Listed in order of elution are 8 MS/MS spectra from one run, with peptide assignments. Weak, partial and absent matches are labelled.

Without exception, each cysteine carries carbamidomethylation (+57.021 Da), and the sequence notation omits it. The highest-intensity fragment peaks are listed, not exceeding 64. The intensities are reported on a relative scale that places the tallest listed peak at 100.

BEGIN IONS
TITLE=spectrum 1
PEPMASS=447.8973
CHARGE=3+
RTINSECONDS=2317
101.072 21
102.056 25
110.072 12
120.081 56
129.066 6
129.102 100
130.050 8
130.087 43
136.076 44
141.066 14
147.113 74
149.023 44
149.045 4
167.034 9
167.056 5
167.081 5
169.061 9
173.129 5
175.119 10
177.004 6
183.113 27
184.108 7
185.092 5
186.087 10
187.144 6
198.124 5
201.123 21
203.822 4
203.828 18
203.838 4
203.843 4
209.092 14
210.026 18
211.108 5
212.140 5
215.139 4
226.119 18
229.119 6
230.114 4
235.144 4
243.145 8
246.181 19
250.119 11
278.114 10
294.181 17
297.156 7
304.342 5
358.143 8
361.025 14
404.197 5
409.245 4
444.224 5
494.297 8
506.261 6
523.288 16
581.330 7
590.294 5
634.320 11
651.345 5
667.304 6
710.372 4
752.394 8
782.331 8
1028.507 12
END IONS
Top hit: ANKFETQNYVK
Assignment confidence: favoured, 75%
Runners-up: anything else (outside chance, 25%)
Marked peaks:
m/z 147.113: y1
m/z 246.181: y2
m/z 409.245: y3
m/z 523.288: y4
m/z 651.345: y5
m/z 752.394: y6
m/z 1028.507: y8
m/z 186.087: b2
m/z 590.294: b5
m/z 129.102: y1-18
m/z 130.087: y1-17
m/z 506.261: y4-17
m/z 634.320: y5-17
m/z 169.061: b2-17
m/z 297.156: b3-17
m/z 444.224: b4-17
m/z 101.072: imm Q
m/z 102.056: imm E
m/z 120.081: imm F
m/z 136.076: imm Y

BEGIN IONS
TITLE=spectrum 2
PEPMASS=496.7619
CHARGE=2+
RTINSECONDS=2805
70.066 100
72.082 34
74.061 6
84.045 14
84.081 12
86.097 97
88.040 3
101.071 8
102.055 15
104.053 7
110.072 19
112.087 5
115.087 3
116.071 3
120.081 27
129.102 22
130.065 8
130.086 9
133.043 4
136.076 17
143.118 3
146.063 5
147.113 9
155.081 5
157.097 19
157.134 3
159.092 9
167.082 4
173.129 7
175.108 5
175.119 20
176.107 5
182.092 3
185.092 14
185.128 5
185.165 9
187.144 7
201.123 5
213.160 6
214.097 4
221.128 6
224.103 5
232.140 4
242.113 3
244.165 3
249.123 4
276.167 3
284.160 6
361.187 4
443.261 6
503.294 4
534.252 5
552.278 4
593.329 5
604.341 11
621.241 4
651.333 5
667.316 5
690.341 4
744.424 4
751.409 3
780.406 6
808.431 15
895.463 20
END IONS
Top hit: PSGFTINTR
Assignment confidence: secure, 99%
Marked peaks:
m/z 175.119: y1
m/z 276.167: y2
m/z 503.294: y4
m/z 604.341: y5
m/z 751.409: y6
m/z 808.431: y7
m/z 895.463: y8
m/z 185.092: b2
m/z 242.113: b3
m/z 167.082: b2-18
m/z 224.103: b3-18
m/z 157.097: a2
m/z 221.128: int. FT-28
m/z 249.123: int. FT
m/z 70.066: imm P
m/z 74.061: imm T
m/z 86.097: imm L/I
m/z 112.087: imm R-17
m/z 120.081: imm F

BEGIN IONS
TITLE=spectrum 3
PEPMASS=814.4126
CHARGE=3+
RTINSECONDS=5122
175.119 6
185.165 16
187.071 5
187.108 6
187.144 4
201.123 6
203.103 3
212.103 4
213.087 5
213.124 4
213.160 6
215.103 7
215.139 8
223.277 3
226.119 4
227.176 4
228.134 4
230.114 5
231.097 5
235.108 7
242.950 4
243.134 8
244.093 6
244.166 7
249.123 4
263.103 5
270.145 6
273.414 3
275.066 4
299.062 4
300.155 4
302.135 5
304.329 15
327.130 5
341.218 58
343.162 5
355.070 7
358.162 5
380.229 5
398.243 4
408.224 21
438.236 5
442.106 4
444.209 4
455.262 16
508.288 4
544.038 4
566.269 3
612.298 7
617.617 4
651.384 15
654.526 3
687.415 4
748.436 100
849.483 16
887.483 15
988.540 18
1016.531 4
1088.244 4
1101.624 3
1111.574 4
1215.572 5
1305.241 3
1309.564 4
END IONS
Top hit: VDQTSVNSGSLLEDFTPPVNPPK
Assignment confidence: probable, 90%
Marked peaks:
m/z 244.166: y2
m/z 341.218: y3
m/z 455.262: y4
m/z 228.134: y4(2+)
m/z 651.384: y6
m/z 748.436: y7
m/z 849.483: y8
m/z 1111.574: y10
m/z 215.103: b2
m/z 343.162: b3
m/z 444.209: b4
m/z 438.236: y4-17
m/z 612.298: b6-18
m/z 187.108: a2
m/z 201.123: int. SL
m/z 212.103: int. NP
m/z 215.139: int. LE-28
m/z 227.176: int. LL
m/z 230.114: int. QT
m/z 235.108: int. DF-28
m/z 243.134: int. LE
m/z 244.093: int. DQ
m/z 249.123: int. FT
m/z 263.103: int. DF
m/z 358.162: int. LED
m/z 408.224: int. PPVN

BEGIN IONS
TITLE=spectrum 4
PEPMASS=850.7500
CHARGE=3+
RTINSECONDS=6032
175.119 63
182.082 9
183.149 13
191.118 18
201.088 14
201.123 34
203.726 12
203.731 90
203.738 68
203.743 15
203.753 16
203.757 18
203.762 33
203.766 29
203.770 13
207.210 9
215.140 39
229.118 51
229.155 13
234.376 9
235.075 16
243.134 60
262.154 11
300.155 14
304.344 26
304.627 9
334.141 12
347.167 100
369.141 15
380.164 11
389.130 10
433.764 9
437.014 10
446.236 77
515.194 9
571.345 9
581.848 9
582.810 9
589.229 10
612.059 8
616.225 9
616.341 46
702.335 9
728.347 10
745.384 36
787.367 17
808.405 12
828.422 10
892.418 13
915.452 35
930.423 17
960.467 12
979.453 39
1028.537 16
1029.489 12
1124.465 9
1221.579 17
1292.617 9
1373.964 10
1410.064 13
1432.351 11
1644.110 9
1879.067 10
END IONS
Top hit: IEVEEQMAVVEAELSM[Oxidation]EGIVGDR selected as M+1
Assignment confidence: probable, 90%
Marked peaks:
m/z 175.119: y1
m/z 347.167: y3
m/z 446.236: y4
m/z 616.341: y6
m/z 745.384: y7
m/z 892.418: y8
m/z 979.453: y9
m/z 1221.579: y11
m/z 1292.617: y12
m/z 243.134: b2
m/z 728.347: b6
m/z 930.423: b8
m/z 1029.489: b9
m/z 828.422: y8-64
m/z 915.452: y9-64
m/z 1028.537: y10-64
m/z 215.140: a2
m/z 201.088: int. EA
m/z 201.123: int. LS
m/z 229.118: int. EV
m/z 235.075: int. SM[Oxidation]
m/z 300.155: int. VEA

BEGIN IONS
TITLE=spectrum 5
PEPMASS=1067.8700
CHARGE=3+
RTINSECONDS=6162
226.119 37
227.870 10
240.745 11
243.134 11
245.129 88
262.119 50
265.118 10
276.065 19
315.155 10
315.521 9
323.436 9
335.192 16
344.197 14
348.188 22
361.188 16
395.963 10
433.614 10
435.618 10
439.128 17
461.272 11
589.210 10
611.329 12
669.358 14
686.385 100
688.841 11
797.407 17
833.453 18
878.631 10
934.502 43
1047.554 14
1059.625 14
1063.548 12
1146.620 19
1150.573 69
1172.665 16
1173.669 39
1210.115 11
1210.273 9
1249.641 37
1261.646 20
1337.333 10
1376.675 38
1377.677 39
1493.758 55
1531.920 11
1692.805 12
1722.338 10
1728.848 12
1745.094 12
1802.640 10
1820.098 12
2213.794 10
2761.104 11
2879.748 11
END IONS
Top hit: FNVLHWHIVDDPSFPFVSETFPQLSNK selected as M+1
Assignment confidence: secure, 99%
Marked peaks:
m/z 348.188: y3
m/z 461.272: y4
m/z 686.385: y6
m/z 833.453: y7
m/z 934.502: y8
m/z 1063.548: y9
m/z 1150.573: y10
m/z 1249.641: y11
m/z 1493.758: y13
m/z 262.119: b2
m/z 361.188: b3
m/z 611.329: b5
m/z 797.407: b6
m/z 1047.554: b8
m/z 1146.620: b9
m/z 1261.646: b10
m/z 1376.675: b11
m/z 688.841: b11(2+)
m/z 669.358: y6-17
m/z 226.119: int. PQ
m/z 245.129: int. FP
m/z 344.197: int. PFV
m/z 1377.677: b11 iso1

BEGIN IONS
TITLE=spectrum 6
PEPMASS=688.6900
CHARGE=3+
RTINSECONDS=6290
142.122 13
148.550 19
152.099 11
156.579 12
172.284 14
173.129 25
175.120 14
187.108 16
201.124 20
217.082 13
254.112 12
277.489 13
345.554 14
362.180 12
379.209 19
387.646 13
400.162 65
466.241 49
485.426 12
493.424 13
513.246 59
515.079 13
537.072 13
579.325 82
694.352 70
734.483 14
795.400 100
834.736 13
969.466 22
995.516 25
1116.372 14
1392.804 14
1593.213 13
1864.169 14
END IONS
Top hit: DFHIILDDVSITDLSFGR selected as M+1
Assignment confidence: secure, 99%
Marked peaks:
m/z 175.120: y1
m/z 379.209: y3
m/z 466.241: y4
m/z 579.325: y5
m/z 694.352: y6
m/z 795.400: y7
m/z 995.516: y9
m/z 400.162: b3
m/z 513.246: b4
m/z 969.466: b8
m/z 362.180: y3-17
m/z 173.129: int. SI-28
m/z 187.108: int. VS
m/z 201.124: int. SI
m/z 217.082: int. TD

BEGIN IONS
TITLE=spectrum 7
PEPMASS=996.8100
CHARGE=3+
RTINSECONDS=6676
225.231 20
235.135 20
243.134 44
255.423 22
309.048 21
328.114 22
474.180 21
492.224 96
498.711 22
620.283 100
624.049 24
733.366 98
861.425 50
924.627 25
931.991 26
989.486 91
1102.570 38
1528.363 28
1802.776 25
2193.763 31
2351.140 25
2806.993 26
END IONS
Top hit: LETSSFNSGLNFELSEELQQLQDMAR selected as M+2
Assignment confidence: probable, 85%
Runners-up: anything else (outside chance, 15%)
Marked peaks:
m/z 492.224: y4
m/z 620.283: y5
m/z 733.366: y6
m/z 861.425: y7
m/z 989.486: y8
m/z 1102.570: y9
m/z 243.134: b2

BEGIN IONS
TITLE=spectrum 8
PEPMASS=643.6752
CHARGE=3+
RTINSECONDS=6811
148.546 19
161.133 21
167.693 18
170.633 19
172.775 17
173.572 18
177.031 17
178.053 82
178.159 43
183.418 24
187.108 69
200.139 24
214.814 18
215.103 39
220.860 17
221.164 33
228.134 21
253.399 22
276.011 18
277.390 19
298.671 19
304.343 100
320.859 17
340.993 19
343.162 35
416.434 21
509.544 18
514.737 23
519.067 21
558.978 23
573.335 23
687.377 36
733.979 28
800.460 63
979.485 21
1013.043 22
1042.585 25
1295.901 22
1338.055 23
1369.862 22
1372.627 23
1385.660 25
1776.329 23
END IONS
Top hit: DVQVFNPSEILNDLVAR
Assignment confidence: probable, 90%
Marked peaks:
m/z 573.335: y5
m/z 687.377: y6
m/z 800.460: y7
m/z 1042.585: y9
m/z 215.103: b2
m/z 343.162: b3
m/z 187.108: a2

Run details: Digestion was done with trypsin. MS/MS acquired on Q Exactive.